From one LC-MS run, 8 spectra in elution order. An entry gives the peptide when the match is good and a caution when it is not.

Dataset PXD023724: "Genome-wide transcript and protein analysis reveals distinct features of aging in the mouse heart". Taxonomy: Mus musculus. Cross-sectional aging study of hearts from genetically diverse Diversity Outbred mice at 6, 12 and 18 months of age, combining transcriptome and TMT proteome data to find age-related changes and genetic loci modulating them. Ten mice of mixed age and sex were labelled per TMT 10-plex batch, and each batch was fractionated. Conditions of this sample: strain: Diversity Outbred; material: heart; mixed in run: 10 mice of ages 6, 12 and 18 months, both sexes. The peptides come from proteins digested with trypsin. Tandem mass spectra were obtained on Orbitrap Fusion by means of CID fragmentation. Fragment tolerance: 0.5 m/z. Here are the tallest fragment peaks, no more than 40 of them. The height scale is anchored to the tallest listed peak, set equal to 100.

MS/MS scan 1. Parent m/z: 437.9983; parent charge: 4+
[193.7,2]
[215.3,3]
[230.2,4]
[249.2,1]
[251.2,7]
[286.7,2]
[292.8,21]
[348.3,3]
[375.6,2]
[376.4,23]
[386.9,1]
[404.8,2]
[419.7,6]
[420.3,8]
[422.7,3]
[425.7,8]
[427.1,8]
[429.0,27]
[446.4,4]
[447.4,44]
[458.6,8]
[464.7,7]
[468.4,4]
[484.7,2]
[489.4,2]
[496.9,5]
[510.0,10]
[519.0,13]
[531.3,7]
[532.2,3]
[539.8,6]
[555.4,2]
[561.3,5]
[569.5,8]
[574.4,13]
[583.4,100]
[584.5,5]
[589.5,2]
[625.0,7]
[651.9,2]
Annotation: 376.4 (y(1)+) | 447.4 (y(2)+) | 292.8 (y(3)++) | 539.8 (y(7)++) | 589.5 (y(8)++) | 625.0 (y(9)++) | 468.4 (b(6)++) | 519.0 (b(7)++) | 583.4 (b(8)++) | 651.9 (b(9)++) | 555.4 (b(3)-NH3+) | 510.0 (b(7)-H2O++) | 574.4 (b(8)-H2O++)
Best hit: [+229.1629]-RDAVTYTEHAK[+229.1629] (very strong)
Modifications: a TMT 6/10/11-plex tag on the N-terminus and a TMT 6/10/11-plex tag on K11 | Backbone bonds with an ion: 8 of 10 | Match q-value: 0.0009

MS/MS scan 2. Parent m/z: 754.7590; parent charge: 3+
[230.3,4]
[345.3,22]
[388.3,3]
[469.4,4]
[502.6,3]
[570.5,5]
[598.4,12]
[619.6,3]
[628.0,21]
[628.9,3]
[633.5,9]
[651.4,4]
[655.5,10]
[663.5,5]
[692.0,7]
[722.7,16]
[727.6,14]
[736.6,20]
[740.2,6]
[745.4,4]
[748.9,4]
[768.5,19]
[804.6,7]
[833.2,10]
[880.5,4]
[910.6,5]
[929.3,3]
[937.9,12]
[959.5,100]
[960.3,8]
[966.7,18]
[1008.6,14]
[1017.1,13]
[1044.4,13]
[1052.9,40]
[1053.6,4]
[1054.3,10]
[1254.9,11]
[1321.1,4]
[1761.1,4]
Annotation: 345.3 (y(3)+) | 727.6 (y(7)+) | 1254.9 (y(10)+) | 628.0 (y(10)++) | 663.5 (y(11)++) | 692.0 (y(12)++) | 804.6 (y(14)++) | 833.2 (y(15)++) | 966.7 (y(18)++) | 388.3 (b(2)+) | 598.4 (b(4)+) | 655.5 (b(5)+) | 469.4 (b(8)++) | 1008.6 (b(9)+) | 768.5 (b(12)++) | 959.5 (b(16)++) | 1761.1 (y(16)-NH3+) | 929.3 (y(17)-H2O++) | 570.5 (a(4)+) | 937.9 (b(8)+ or y(17)++) | 748.9 (parent-H2O+++)
Best hit: [+229.1629]-TGPIGPQGAP[+15.9949]GK[+229.1629]P[+15.9949]GPDGLR (moderate)

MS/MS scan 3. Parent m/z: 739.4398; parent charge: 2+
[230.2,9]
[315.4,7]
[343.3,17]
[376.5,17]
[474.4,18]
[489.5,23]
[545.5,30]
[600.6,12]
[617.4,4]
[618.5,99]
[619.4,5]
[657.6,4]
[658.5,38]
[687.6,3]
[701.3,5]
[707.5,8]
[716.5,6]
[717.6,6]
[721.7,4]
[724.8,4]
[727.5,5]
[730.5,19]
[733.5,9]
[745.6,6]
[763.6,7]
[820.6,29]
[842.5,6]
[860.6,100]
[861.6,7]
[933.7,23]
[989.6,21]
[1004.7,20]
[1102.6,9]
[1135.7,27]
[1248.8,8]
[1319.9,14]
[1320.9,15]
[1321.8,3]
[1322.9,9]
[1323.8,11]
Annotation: 376.5 (y(1)+) | 489.5 (y(2)+) | 618.5 (y(3)+) | 733.5 (y(4)+) | 820.6 (y(5)+) | 933.7 (y(6)+) | 1004.7 (y(7)+) | 1135.7 (y(8)+) | 343.3 (b(1)+) | 474.4 (b(2)+) | 545.5 (b(3)+) | 658.5 (b(4)+) | 745.6 (b(5)+) | 860.6 (b(6)+) | 989.6 (b(7)+) | 1102.6 (b(8)+) | 716.5 (y(4)-NH3+) | 727.5 (b(5)-H2O+) | 842.5 (b(6)-H2O+) | 315.4 (a(1)+) | 730.5 (parent-H2O++) | 619.4 (y(3)+ 13C) | 861.6 (b(6)+ 13C)
Best hit: [+229.1629]-LMALSN[+0.9840]EIK[+229.1629] (very strong)
Modifications: a TMT 6/10/11-plex tag on the N-terminus, deamidation on N6 and a TMT 6/10/11-plex tag on K9 | Backbone bonds with an ion: 8 of 8 | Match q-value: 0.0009

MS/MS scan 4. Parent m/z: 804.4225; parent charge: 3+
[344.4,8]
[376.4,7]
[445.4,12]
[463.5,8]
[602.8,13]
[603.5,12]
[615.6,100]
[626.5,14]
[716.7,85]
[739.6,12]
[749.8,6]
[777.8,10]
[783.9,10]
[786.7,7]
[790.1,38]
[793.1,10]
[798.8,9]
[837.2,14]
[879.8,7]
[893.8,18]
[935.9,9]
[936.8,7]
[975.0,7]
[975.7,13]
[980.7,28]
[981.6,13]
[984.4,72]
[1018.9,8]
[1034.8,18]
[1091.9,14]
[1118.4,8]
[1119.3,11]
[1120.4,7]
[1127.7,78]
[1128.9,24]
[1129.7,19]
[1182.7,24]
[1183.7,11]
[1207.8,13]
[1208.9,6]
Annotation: 376.4 (y(1)+) | 463.5 (y(2)+) | 626.5 (y(3)+) | 739.6 (y(4)+) | 1207.8 (y(8)+) | 716.7 (y(10)++) | 935.9 (y(14)++) | 984.4 (y(15)++) | 1034.8 (y(16)++) | 344.4 (b(1)+) | 445.4 (b(2)+) | 980.7 (b(7)+) | 602.8 (b(9)++) | 837.2 (b(13)++) | 893.8 (b(14)++) | 1018.9 (b(16)++) | 798.8 (parent-H2O+++) | 981.6 (b(7)+ 13C) | 1208.9 (y(8)+ 13C)
Best hit: [+229.1629]-NTPPILDSDGTYFLYSK[+229.1629] + a sodium ion in place of a proton (+21.982 Da) (site open) (strong)

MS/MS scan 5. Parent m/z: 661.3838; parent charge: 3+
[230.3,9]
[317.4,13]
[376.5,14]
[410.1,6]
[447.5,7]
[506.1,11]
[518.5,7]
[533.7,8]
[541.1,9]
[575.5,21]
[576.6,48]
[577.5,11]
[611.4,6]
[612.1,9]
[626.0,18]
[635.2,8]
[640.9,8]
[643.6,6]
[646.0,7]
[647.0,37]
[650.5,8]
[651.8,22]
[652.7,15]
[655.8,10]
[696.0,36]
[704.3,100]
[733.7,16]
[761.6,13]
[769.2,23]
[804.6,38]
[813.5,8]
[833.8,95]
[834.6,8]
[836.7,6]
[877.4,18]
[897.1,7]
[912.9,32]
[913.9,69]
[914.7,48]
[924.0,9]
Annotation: none
Best hit: unknown

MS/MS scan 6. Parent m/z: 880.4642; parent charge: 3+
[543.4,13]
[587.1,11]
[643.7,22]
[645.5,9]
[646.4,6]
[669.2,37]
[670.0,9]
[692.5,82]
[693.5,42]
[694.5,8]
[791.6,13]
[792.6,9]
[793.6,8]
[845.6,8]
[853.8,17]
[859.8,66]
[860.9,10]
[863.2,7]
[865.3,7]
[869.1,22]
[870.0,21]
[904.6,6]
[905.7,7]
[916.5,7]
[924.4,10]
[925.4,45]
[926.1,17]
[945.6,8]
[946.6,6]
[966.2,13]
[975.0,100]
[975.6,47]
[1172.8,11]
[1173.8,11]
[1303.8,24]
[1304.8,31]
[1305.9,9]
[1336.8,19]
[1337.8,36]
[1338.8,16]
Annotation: 692.5 (y(6)+) | 791.6 (y(7)+) | 904.6 (y(8)+) | 1336.8 (y(12)+) | 669.2 (y(12)++) | 543.4 (b(3)+) | 945.6 (b(7)+) | 1303.8 (b(11)+) | 925.4 (b(16)++) | 975.0 (b(17)++) | 1172.8 (b(10)-H2O+) | 643.7 (b(11)-H2O++) | 859.8 (b(15)-H2O++) | 693.5 (y(6)+ 13C) | 946.6 (b(7)+ 13C)
Best hit: [+229.1629]-SLLSGEETGSLPGN[+0.9840]YLVPIYSGR (moderate)

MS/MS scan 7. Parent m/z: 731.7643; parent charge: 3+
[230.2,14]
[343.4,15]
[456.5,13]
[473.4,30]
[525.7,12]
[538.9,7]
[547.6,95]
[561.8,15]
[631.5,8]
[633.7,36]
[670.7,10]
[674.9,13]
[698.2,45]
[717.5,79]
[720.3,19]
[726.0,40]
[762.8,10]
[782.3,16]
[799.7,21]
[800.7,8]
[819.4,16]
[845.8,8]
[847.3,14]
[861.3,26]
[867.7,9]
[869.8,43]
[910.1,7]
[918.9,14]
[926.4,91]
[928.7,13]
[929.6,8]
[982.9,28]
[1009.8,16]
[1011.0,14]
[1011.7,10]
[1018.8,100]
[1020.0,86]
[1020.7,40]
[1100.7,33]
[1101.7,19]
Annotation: none
Best hit: unknown

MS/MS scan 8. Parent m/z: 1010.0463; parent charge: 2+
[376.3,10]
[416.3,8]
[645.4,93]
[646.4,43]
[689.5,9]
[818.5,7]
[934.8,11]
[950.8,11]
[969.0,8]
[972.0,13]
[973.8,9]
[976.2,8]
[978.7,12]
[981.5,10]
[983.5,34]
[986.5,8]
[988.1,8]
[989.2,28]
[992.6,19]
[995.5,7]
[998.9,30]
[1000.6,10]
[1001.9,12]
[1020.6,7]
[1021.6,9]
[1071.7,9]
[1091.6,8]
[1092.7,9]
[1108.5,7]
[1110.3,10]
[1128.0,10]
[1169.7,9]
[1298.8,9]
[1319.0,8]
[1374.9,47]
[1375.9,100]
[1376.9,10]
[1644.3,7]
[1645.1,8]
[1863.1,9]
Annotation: 376.3 (y(1)+) | 689.5 (y(4)+) | 818.5 (y(5)+) | 1020.6 (y(7)+) | 1091.6 (y(8)+) | 1374.9 (y(11)+) | 416.3 (b(2)+) | 645.4 (b(5)+) | 981.5 (b(9)-H2O+) | 646.4 (b(5)+ 13C)
Best hit: [+229.1629]-GEGGN[+0.9840]GLLAAMEEAIK[+229.1629] (weak)